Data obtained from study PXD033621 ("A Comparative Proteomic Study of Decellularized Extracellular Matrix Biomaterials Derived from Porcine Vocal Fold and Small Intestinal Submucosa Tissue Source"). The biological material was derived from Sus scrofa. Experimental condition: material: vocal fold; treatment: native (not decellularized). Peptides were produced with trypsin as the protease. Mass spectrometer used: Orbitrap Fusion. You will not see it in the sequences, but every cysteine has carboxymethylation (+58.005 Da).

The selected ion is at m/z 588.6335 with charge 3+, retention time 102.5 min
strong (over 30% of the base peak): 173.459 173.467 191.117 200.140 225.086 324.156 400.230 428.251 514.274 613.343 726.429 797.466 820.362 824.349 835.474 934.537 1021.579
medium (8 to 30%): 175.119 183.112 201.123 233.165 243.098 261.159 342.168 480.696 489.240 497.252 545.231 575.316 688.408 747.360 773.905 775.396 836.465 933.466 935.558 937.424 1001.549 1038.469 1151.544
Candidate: FAPGDFQGFALVNPQR
Match probability: 99%
Monoisotopic mass: 1762.8791 Da
Mass error: -0.2 ppm
Intensity explained: 39%
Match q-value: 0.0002
Observed mass: 1762.879 Da
Order not fixed by the main ion series: F1-Q7, P14-Q15
Interpreted peaks: y1 at 175.119; a2 at 191.117; y3 at 400.230; y4-NH3 at 497.252; y4 at 514.274; y5 at 613.343; y6 at 726.429; y7 at 797.466; b8 at 820.362; y9 at 1001.549; b10 at 1038.469; b11 at 1151.544